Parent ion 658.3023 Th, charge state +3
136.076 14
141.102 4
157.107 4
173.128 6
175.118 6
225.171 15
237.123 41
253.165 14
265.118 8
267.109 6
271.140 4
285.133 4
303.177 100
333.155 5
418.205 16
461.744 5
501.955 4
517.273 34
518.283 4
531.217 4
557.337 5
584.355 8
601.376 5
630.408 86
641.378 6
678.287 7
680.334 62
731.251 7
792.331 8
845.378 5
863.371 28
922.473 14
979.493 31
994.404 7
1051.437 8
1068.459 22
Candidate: TYEHFNAMGK(gg)YVDQR, probability 99%
Mods: a diglycine remnant of ubiquitin on K10
Chemical formula: C86H125N25O27S
Calculated monoisotopic mass: 1971.8897 Da
Precursor mass error: -2.4 ppm
Backbone bonds with an ion: 12 of 14
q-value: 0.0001
From protein: NADPH--cytochrome P450 reductase (Por, P37040)
Position in protein: 177-191
Protein's organism: Mus musculus
Stretches of unproven order: T1-Y2, E3-H4
Peak labels: {"136.076": "imm Y", "157.107": "y1-H2O", "175.118": "y1", "237.123": "a2", "265.118": "b2", "267.109": "internal-EH", "285.133": "internal-HF", "303.177": "y2", "333.155": "internal-FNA", "418.205": "y3", "461.744": "y6^2", "517.273": "y4", "531.217": "b4", "678.287": "b5", "680.334": "y5", "792.331": "b6", "863.371": "b7", "922.473": "y6", "979.493": "y7", "994.404": "b8", "1051.437": "b9"}

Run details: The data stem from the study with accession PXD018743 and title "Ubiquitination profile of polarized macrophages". The analysed material came from Mus musculus. Urea lysis, DTT reduction, iodoacetamide alkylation, trypsin digestion, C18 desalting, K-ε-GG antibody enrichment (PTMScan); nanoLC on 30 cm C18 column, Q Exactive Plus data-dependent top 10, positive mode. Conditions of this sample: material: macrophages; treatment: vehicle (PBS); extract: K-ε-GG ubiquitin remnant peptide enrichment. enzyme=trypsin. Method used for fragmentation: HCD.